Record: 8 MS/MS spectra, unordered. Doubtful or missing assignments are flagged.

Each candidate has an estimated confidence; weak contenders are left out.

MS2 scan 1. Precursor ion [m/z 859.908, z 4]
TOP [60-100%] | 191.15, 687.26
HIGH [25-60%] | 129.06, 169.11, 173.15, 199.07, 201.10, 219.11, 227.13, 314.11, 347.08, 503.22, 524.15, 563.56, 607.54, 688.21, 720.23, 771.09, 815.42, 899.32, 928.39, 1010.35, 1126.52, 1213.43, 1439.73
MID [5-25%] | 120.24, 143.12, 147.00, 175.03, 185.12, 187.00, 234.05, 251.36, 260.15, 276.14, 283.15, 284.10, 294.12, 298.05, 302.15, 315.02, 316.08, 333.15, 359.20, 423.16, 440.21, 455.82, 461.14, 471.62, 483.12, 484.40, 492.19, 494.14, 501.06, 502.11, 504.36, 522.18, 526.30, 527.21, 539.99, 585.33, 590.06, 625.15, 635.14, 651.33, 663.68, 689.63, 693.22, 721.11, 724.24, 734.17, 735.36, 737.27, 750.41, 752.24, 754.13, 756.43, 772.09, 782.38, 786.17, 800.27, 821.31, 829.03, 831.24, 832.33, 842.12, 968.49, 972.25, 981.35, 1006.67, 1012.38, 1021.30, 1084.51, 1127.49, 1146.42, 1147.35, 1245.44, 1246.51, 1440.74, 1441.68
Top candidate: AFQFVETHGEVCPANWT(ph)PESPTIKPSPTASK (prob. 75%) or AFQFVET(ph)HGEVCPANWTPESPTIKPSPTASK (prob. 25%)
Same sequence; the site is what is uncertain.
What each peak is under the best match: [(147.00, "y1 +K"), (234.05, "y2 +S"), (503.22, "y5 +PTA"), (687.26, "y7 +PS"), (815.42, "y8 +K"), (928.39, "y9 +I"), (1126.52, "y11 +PT"), (607.54, "y12++ +S"), (1439.73, "y14 +PE"), (720.23, "y14++"), (219.11, "b2 +AF"), (347.08, "b3 +Q"), (494.14, "b4 +F"), (1146.42, "b10"), (1245.44, "b11 +V"), (129.06, "y1-H2O"), (191.15, "a2"), (504.36, "y5 13C"), (688.21, "y7 13C"), (1127.49, "y11 13C"), (1440.74, "y14 13C")]

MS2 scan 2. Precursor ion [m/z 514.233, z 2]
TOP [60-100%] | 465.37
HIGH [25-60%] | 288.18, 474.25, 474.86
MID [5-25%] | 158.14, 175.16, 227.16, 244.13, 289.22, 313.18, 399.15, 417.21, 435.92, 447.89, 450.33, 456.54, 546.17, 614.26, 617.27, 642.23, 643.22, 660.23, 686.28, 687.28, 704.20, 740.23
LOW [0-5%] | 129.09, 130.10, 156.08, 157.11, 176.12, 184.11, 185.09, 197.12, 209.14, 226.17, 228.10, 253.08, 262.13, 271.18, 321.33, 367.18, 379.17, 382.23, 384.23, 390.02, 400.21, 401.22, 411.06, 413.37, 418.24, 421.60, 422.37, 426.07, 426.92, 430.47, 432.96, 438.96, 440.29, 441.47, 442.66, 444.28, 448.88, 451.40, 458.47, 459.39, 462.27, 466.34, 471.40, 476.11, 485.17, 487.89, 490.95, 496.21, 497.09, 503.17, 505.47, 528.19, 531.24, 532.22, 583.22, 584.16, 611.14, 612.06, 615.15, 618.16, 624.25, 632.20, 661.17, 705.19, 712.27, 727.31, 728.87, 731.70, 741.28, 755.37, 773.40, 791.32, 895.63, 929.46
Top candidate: SRS(ph)AEELR (prob. 95%)
Theoretical neutral mass: 1026.4495 Da
Explained intensity: 50%
What each peak is: [(175.16, "y1 +R"), (288.18, "y2 +L"), (417.21, "y3 +E"), (546.17, "y4 +E"), (617.27, "y5 +A"), (244.13, "b2 +SR"), (411.06, "b3 +S(ph)"), (611.14, "b5 +AE"), (740.23, "b6 +E"), (158.14, "y1-NH3"), (271.18, "y2-NH3"), (686.28, "y6-H3PO4"), (227.16, "b2-NH3"), (313.18, "b3-H3PO4"), (384.23, "b4-H3PO4"), (642.23, "b6-H3PO4"), (755.37, "b7-H3PO4"), (583.22, "a5"), (712.27, "a6"), (465.37, "precursor-H3PO4++"), (612.06, "b5 13C"), (618.16, "y5 13C"), (643.22, "b6-H3PO4 13C"), (687.28, "y6-H3PO4 13C"), (741.28, "b6 13C")]

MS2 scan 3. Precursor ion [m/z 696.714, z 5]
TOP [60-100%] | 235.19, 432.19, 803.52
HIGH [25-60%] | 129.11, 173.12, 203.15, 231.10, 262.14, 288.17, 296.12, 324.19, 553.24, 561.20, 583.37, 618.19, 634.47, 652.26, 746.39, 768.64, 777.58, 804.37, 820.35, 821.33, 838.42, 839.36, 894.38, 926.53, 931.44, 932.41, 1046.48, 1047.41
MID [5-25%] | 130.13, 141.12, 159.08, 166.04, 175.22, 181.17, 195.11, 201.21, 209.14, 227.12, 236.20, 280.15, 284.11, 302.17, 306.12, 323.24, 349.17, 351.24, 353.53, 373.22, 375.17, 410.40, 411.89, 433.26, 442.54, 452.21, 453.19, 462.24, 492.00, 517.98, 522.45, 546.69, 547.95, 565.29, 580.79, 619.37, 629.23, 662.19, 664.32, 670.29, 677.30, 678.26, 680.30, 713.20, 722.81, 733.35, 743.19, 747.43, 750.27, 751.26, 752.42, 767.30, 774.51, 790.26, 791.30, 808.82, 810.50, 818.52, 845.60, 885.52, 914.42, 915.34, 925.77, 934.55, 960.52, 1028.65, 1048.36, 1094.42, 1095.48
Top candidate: APHWTSASLTEAAAHPHS(ph)PEM(ox)KDQGGAGEGLSR (prob. 85%) or APHWTSASLT(ph)EAAAHPHSPEM(ox)KDQGGAGEGLSR (prob. 10%)
Same sequence; the site is what is uncertain.
Theoretical neutral mass: 3478.5361 Da
Explained intensity: 38%
What each peak is under the best match: [(175.22, "y1 +R"), (262.14, "y2 +S"), (375.17, "y3 +L"), (432.19, "y4 +G"), (561.20, "y5 +E"), (746.39, "y8 +GAG"), (803.52, "y9 +G"), (931.44, "y10 +Q"), (1046.48, "y11 +D"), (774.51, "y15++"), (926.53, "y17++ +HS(ph)"), (306.12, "b3 +APH"), (680.30, "b6 +WTS"), (751.26, "b7 +A"), (838.42, "b8 +S"), (914.42, "y10-NH3"), (288.17, "b3-H2O"), (733.35, "b7-H2O"), (820.35, "b8-H2O"), (141.12, "a2"), (565.29, "a5"), (618.19, "y6 or y17+++"), (159.08, "imm. W"), (433.26, "y4 13C"), (747.43, "y8 13C"), (804.37, "y9 13C"), (821.33, "b8-H2O 13C"), (839.36, "b8 13C"), (932.41, "y10 13C"), (1047.41, "y11 13C")]

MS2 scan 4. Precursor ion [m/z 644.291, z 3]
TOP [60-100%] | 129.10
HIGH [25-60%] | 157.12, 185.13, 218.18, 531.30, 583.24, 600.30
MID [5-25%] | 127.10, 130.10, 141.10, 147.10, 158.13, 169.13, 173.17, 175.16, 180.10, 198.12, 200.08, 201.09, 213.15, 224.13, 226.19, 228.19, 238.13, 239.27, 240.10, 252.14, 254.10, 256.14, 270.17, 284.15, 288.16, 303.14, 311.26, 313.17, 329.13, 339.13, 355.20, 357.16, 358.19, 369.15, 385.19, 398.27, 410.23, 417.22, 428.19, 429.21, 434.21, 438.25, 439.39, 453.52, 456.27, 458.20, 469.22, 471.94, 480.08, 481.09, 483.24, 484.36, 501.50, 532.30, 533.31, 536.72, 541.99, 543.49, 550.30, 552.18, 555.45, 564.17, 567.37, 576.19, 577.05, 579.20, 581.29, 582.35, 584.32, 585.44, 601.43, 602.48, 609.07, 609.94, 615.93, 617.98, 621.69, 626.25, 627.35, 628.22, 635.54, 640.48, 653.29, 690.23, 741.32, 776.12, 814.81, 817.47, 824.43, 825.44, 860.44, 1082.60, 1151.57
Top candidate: SPATVKS(ph)PGEAKS(ph)PSEAK (prob. 90%) or SPAT(ph)VKS(ph)PGEAKSPSEAK (prob. 10%)
Same sequence; the site is what is uncertain.
Theoretical neutral mass: 1929.8486 Da
Explained intensity: 38%
What each peak is under the best match: [(147.10, "y1 +K"), (218.18, "y2 +A"), (434.21, "y4 +SE"), (531.30, "y5 +P"), (583.24, "y16+++"), (185.13, "b2 +SP"), (256.14, "b3 +A"), (357.16, "b4 +T"), (456.27, "b5 +V"), (129.10, "y1-H2O"), (201.09, "y2-NH3"), (600.30, "y6-H3PO4"), (1082.60, "y11-H3PO4"), (238.13, "b3-H2O"), (339.13, "b4-H2O"), (438.25, "b5-H2O"), (567.37, "b6-NH3"), (653.29, "b7-H3PO4"), (157.12, "a2"), (228.19, "a3"), (532.30, "y5 13C"), (601.43, "y6-H3PO4 13C")]

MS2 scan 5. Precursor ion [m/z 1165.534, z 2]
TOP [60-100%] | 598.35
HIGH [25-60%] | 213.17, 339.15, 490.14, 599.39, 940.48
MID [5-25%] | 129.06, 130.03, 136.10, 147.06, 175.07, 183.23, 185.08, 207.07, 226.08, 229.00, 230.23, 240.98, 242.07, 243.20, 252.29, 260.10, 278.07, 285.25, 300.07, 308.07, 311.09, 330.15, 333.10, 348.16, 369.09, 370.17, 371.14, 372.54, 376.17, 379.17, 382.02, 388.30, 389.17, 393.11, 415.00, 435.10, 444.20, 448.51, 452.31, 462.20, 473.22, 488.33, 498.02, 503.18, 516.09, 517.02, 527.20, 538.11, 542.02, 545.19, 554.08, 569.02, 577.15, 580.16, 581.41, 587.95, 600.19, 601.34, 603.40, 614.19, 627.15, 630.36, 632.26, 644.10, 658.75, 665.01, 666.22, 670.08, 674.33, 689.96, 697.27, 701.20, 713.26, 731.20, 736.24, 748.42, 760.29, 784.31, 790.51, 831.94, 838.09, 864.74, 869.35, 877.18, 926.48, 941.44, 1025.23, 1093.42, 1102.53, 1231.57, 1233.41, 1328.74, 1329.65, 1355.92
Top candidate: EESS(ph)PDYNPYQGVSVPLQLK (prob. 80%) or EES(ph)SPDYNPYQGVSVPLQLK (prob. 20%)
Same sequence; the site is what is uncertain.
What each peak is under the best match: [(147.06, "y1 +K"), (260.10, "y2 +L"), (388.30, "y3 +Q"), (598.35, "y5 +PL"), (784.31, "y7 +SV"), (940.48, "y9 +GV"), (1231.57, "y11 +YQ"), (1328.74, "y12 +P"), (665.01, "y12++"), (129.06, "y1-H2O"), (370.17, "y3-H2O"), (581.41, "y5-NH3"), (240.98, "b2-H2O"), (415.00, "b4-H3PO4"), (627.15, "b6-H3PO4"), (697.27, "y6 or a6"), (136.10, "imm. Y"), (599.39, "y5 13C"), (941.44, "y9 13C"), (1329.65, "y12 13C")]

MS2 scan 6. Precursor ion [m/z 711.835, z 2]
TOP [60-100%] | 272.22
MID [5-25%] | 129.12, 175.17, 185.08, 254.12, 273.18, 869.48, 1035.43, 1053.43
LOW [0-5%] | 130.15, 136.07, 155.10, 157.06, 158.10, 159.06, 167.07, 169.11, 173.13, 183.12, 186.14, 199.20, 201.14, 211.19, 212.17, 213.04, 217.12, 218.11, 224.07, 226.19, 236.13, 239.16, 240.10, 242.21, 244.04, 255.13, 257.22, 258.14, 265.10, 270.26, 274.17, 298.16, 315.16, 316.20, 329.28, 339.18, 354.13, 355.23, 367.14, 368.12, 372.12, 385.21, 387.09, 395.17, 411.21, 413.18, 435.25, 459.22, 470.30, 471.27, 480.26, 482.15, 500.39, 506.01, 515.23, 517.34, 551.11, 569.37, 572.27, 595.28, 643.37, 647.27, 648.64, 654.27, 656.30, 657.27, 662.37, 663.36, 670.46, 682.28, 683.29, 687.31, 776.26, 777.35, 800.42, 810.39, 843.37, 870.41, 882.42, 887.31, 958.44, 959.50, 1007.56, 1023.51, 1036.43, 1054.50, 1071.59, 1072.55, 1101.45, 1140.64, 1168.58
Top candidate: S(ph)PSIDSIQKDPR (prob. 60%) or SPS(ph)IDSIQKDPR (prob. 35%)
Same sequence; the site is what is uncertain.
What each peak is under the best match: [(175.17, "y1 +R"), (272.22, "y2 +P"), (387.09, "y3 +D"), (843.37, "y7"), (958.44, "y8 +D"), (1071.59, "y9 +I"), (157.06, "y1-H2O"), (167.07, "b2-H3PO4"), (367.14, "b4-H3PO4"), (482.15, "b5-H3PO4"), (810.39, "b8-H3PO4"), (254.12, "b3-H3PO4 or y2-H2O"), (959.50, "y8 13C"), (1072.55, "y9 13C")]

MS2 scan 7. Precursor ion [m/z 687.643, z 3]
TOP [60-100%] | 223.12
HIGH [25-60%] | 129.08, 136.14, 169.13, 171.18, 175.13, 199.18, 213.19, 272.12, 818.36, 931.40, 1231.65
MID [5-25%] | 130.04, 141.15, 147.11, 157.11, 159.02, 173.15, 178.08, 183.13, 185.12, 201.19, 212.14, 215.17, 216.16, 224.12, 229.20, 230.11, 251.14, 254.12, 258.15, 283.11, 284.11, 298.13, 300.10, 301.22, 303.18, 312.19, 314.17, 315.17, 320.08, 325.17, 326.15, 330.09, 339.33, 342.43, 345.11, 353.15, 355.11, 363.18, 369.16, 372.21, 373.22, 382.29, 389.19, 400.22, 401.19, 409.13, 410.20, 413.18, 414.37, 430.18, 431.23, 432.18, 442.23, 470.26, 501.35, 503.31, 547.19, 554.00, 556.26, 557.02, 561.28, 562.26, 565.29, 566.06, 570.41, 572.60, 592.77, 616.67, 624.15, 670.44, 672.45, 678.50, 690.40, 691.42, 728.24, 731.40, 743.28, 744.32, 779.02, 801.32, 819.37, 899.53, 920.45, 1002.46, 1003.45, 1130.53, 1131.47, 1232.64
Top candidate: SYSS(ph)PDITQALQEEEKR (prob. 60%) or SYS(ph)SPDITQALQEEEKR (prob. 35%)
Same sequence; the site is what is uncertain.
What each peak is under the best match: [(175.13, "y1 +R"), (303.18, "y2 +K"), (432.18, "y3 +E"), (561.28, "y4 +E"), (690.40, "y5 +E"), (818.36, "y6 +Q"), (1002.46, "y8 +AL"), (1231.65, "y10 +TQ"), (779.02, "y13++ +PDI"), (251.14, "b2 +SY"), (157.11, "y1-H2O"), (320.08, "b3-H2O"), (223.12, "a2"), (931.40, "y7 or b8"), (1130.53, "y9 or b10"), (136.14, "imm. Y"), (691.42, "y5 13C"), (819.37, "y6 13C"), (1232.64, "y10 13C")]

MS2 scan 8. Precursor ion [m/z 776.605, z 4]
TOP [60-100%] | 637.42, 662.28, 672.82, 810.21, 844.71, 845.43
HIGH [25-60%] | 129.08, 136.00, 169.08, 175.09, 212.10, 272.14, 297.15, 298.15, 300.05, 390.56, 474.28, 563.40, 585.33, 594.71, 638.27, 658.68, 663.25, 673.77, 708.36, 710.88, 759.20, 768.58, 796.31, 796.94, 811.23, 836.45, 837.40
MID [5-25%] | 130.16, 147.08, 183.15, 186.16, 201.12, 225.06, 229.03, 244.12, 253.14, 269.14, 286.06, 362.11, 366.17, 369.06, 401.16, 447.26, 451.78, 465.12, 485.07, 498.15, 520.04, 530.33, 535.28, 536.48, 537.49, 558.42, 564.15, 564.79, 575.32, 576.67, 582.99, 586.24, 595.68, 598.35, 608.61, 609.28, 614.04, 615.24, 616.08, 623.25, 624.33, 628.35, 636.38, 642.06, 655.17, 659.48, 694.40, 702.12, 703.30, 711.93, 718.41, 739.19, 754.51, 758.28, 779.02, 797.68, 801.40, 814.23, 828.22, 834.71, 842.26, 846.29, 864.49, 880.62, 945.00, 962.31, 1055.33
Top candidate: unknown

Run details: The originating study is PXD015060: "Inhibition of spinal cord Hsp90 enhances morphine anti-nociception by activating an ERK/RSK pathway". The analysed material came from Mus musculus. The instrument in this experiment was Orbitrap Fusion Lumos. The fragment scans are low resolution (about ±0.5 m/z).